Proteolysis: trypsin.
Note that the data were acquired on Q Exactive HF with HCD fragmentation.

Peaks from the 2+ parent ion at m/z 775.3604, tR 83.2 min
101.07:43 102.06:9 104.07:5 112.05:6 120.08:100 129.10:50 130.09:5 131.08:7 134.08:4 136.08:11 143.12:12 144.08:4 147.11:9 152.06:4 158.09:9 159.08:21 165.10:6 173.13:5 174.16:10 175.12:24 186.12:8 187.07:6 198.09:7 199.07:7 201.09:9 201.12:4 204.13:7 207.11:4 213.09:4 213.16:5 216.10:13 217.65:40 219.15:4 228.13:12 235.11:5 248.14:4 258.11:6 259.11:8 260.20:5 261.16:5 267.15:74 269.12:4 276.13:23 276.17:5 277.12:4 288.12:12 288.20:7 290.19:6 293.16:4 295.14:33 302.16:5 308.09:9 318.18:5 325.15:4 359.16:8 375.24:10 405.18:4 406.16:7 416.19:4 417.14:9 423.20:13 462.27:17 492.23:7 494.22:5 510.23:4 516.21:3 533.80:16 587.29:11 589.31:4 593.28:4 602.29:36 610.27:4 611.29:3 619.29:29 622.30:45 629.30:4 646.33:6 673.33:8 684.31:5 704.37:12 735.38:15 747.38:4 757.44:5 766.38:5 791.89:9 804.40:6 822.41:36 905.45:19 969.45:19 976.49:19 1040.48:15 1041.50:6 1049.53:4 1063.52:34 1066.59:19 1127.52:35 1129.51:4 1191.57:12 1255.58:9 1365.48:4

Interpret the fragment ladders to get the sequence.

Converting the precursor at m/z 775.3604 (2+) to neutral mass gives 1548.706 Da.

y-ion ladder, read starting at the C-terminus, from H2O plus a proton (19.018):
y1 175.12: +156.10 = R
y2 288.20: +113.08 = L/I
y3 375.24: +87.04 = S
y4 462.27: +87.03 = S
y5 622.30: +160.03 = C(+57.02)
y6 735.38: +113.08 = L/I
y7 822.41: +87.03 = S
y8 969.45: +147.04 = M(+15.99)
y9 1040.48: +71.03 = A
y10 1127.52: +87.04 = S
y11 1255.58: +128.06 = Q
Remainder from the last y ion to MH+: 294.13 = tentatively F + F

From a start of one proton (1.007), the b ions read from the N-terminal end:
b2 295.14: +294.13 = tentatively F + F
b3 423.20: +128.06 = Q
b4 510.23: +87.03 = S

So far the sequence reads [gap 294.13]QSAM(ox)SLC(cam)SSLR, with masses in place of the unread parts. L = Leu or Ile.

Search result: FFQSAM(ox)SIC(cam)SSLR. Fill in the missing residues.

FF weighs 294.137, for the gap of 294.13.
The peptide's calculated mass is 1548.706 Da.

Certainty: confident, 99%
Peaks accounted for: Imm-Q at 101.07 | Imm-F at 120.08 | int(SA-CO) at 131.08 | y1-NH3 at 158.09 | int(SA) at 159.08 | int(SI-CO) at 173.13 | y1 at 175.12 | int(QS-H2O) at 198.09 | int(SI) at 201.12 | int(QS) at 216.10 | int(FQ-CO) at 248.14 | a2 at 267.15 | int(FQ) at 276.13 | y2 at 288.20 | b2 at 295.14 | y3 at 375.24 | b3 at 423.20 | y4 at 462.27 | b4-H2O at 492.23 | b4 at 510.23 | y11-H2O 2+ at 619.29 | y5 at 622.30 | y6 at 735.38 | y7-H2O at 804.40 | y7 at 822.41 | y8-CH4SO at 905.45 | y8 at 969.45 | y9-CH4SO at 976.49 | y9 at 1040.48 | y10-CH4SO at 1063.52 | y10 at 1127.52 | y11-CH4SO at 1191.57 | y11 at 1255.58